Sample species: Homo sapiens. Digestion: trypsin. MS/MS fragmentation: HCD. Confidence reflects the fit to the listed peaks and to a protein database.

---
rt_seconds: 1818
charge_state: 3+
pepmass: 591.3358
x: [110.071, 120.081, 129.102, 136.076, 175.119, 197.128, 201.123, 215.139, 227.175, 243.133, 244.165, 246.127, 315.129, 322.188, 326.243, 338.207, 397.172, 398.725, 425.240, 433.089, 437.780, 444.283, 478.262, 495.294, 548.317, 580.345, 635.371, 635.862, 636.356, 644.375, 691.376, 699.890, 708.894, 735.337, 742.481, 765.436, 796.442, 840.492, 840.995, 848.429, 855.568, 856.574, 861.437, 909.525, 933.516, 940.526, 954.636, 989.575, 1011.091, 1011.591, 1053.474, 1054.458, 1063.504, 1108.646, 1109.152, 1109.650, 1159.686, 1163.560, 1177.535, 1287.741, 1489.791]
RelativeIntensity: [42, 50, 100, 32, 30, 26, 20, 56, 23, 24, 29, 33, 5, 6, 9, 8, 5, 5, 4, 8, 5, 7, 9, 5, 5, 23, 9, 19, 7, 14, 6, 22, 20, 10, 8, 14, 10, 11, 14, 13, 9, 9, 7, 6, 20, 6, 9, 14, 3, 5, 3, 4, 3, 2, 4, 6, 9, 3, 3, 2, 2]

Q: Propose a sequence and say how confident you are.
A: EIIEQGIDLFNKKPK
Estimated confidence: 99%

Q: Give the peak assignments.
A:
120.081  immonium F
129.102  y1-H2O
215.139  a2
243.133  b2
244.165  y2
315.129  int. EQG
338.207  b3-H2O
437.780  y7++
495.294  y8++
580.345  y10++
635.371  y11-H2O++
635.862  y11-NH3++
644.375  y11++
699.890  y12-H2O++
708.894  y12++
765.436  y13++
989.575  y8
1159.686  y10
1287.741  y11

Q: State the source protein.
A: Brefeldin A-inhibited guanine nucleotide-exchange protein 1 (ARFGEF1, Q9Y6D6), residues 700 to 714.

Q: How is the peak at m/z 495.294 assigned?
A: The peak at m/z 495.294 is assigned to y8++, which represents the last 8 residues (DLFNKKPK), charge 2+.

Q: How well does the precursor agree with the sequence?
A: The error is -1.4 ppm, given a calculated m/z of 591.3366.